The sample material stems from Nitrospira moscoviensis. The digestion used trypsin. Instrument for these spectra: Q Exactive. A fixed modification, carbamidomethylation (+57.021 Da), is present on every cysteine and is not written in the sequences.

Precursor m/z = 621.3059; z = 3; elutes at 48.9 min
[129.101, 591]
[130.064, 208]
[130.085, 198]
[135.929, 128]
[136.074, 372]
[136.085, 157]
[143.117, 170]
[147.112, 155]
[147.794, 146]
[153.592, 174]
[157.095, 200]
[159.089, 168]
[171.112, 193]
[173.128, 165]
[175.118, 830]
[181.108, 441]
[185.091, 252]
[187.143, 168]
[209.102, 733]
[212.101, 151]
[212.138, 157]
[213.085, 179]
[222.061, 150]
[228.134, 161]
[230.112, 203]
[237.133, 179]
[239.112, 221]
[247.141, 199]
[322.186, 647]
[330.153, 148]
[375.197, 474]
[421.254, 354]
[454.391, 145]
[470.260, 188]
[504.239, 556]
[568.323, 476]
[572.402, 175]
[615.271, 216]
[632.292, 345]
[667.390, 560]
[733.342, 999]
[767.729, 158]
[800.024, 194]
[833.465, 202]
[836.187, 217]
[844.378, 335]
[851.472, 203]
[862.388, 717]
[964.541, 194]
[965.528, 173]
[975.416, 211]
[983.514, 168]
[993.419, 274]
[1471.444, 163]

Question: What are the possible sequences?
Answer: IAHVFVTTMETQEAER (high)

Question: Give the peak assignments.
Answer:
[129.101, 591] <unknown>
[130.064, 208] <unknown>
[130.085, 198] <unknown>
[135.929, 128] <unknown>
[136.074, 372] <unknown>
[136.085, 157] <unknown>
[143.117, 170] <unknown>
[147.112, 155] <unknown>
[147.794, 146] <unknown>
[153.592, 174] <unknown>
[157.095, 200] <unknown>
[159.089, 168] <unknown>
[171.112, 193] <unknown>
[173.128, 165] <unknown>
[175.118, 830] <y1>
[181.108, 441] <internal AH-CO>
[185.091, 252] <unknown>
[187.143, 168] <unknown>
[209.102, 733] <internal AH>
[212.101, 151] <internal TQ-H2O>
[212.138, 157] <unknown>
[213.085, 179] <unknown>
[222.061, 150] <unknown>
[228.134, 161] <unknown>
[230.112, 203] <internal TQ>
[237.133, 179] <internal HV>
[239.112, 221] <unknown>
[247.141, 199] <internal VF>
[322.186, 647] <b3>
[330.153, 148] <unknown>
[375.197, 474] <y3>
[421.254, 354] <b4>
[454.391, 145] <unknown>
[470.260, 188] <unknown>
[504.239, 556] <y4>
[568.323, 476] <b5>
[572.402, 175] <unknown>
[615.271, 216] <y5-NH3>
[632.292, 345] <y5>
[667.390, 560] <b6>
[733.342, 999] <y6>
[767.729, 158] <unknown>
[800.024, 194] <unknown>
[833.465, 202] <unknown>
[836.187, 217] <unknown>
[844.378, 335] <y7-H2O>
[851.472, 203] <b8-H2O>
[862.388, 717] <y7>
[964.541, 194] <unknown>
[965.528, 173] <unknown>
[975.416, 211] <y8-H2O>
[983.514, 168] <unknown>
[993.419, 274] <y8>
[1471.444, 163] <unknown>

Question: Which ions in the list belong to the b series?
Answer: b3, b4, b5 and b6.

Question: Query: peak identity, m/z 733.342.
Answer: The peak at m/z 733.342 is assigned to y6, which represents the last 6 residues (TQEAER), charge 1+.